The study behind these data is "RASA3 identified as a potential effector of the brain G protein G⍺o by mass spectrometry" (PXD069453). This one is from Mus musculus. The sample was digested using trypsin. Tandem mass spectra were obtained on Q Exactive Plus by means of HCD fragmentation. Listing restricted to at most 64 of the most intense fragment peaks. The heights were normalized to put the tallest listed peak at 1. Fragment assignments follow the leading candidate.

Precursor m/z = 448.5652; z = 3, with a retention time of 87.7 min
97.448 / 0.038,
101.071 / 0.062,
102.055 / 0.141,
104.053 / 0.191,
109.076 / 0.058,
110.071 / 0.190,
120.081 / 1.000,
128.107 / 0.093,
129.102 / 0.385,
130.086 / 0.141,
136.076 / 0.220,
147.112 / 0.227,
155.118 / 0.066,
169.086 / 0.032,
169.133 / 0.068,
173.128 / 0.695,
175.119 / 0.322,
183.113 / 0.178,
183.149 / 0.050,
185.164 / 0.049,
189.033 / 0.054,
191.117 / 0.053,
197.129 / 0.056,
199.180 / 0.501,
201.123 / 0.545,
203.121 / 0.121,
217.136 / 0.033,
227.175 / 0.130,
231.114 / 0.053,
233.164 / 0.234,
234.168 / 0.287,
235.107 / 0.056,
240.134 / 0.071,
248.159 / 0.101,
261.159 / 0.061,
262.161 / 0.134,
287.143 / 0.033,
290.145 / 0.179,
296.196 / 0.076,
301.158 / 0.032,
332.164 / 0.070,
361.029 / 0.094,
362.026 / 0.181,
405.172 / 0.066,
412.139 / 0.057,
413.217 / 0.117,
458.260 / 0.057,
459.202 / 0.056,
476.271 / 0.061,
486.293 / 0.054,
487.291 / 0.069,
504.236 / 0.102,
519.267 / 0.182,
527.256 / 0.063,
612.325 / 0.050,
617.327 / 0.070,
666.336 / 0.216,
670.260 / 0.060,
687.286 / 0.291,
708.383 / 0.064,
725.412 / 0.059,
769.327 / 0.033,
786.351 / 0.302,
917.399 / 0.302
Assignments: 147.112 y1 +K, 413.217 y3 +HE, 527.256 y4 +N, 687.286 y5 +C(cam), 786.351 y6 +V, 917.399 y7 +M, 459.202 y7(2+), 227.175 b2 +LL, 129.102 y1-H2O, 130.086 y1-NH3, 670.260 y5-NH3, 769.327 y6-NH3, 296.196 b3-H2O, 199.180 a2, 332.164 internal SLM, 412.139 internal C(cam)NH, 102.055 immonium E, 104.053 immonium M, 110.071 immonium H
Likeliest peptide: LLSLMVC(cam)NHEK [99%]
Mods: carbamidomethylation on C7
Monoisotopic mass: 1342.6737 Da
Mass error: +0.0 ppm
Matched intensity: 34%
Bond coverage: 7 of 10
Protein match: Neurofibromin (Nf1, Q04690)
Protein positions: 900-910
Taxon: Mus musculus
Residues whose order the peaks leave open: S3-L4, H9-E10